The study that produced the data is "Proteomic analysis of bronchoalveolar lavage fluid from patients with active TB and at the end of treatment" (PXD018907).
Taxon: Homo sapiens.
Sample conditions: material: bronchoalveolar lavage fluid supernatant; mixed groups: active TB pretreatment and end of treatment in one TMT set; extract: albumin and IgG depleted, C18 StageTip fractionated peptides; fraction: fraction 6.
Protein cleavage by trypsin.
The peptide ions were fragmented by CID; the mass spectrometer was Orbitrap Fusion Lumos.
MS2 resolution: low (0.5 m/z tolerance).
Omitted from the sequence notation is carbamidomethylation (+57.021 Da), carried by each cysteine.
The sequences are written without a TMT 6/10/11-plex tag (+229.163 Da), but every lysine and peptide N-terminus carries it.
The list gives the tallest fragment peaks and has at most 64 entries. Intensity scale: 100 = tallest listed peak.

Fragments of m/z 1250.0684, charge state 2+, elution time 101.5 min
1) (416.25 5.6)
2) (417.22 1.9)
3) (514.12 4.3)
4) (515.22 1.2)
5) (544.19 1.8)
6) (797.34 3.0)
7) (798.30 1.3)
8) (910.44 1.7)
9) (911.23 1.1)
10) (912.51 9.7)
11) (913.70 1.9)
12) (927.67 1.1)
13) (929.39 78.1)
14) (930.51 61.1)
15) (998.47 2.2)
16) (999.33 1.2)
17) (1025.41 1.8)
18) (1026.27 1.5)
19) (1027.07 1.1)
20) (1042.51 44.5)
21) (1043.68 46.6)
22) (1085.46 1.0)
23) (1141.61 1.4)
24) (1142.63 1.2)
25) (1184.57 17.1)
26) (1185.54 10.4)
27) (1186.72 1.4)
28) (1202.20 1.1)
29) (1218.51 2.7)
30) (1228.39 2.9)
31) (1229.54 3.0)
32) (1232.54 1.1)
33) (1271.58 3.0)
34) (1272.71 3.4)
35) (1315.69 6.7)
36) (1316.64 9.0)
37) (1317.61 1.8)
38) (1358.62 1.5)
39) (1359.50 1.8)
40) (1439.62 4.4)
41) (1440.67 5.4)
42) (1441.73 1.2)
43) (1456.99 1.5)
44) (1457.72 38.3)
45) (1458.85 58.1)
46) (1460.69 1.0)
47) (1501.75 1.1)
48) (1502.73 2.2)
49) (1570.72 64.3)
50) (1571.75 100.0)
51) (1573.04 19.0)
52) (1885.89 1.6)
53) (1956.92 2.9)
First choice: DLCGCYSVSSVLPGCAQPWN - 0.90
Modified residues: only the fixed ones
Molecular formula: C104[13C]4H164N27[15N]O34S3
Matched intensity: 46%
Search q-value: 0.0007
Neutral mass: 2498.122 Da
Specificity: one end was not made by the enzyme
Residues the ladder does not order: D1-Y6, P13-Q17, P18-N20
Assigned peaks: 929.39 -> y8, 1570.72 -> b12, 1042.51 -> y9, 1457.72 -> b11, 1184.57 -> b8, 1185.54 -> b8 M+1, 912.51 -> y8-NH3, 1315.69 -> y12, 416.25 -> y3, 1440.67 -> b11-NH3, 1439.62 -> b11-H2O, 1271.58 -> b9, 998.47 -> b6, 913.70 -> y8-NH3 M+1, 417.22 -> y3 M+1, 1358.62 -> b10, 1441.73 -> b11-NH3 M+1, 999.33 -> b6 M+1, 1085.46 -> b7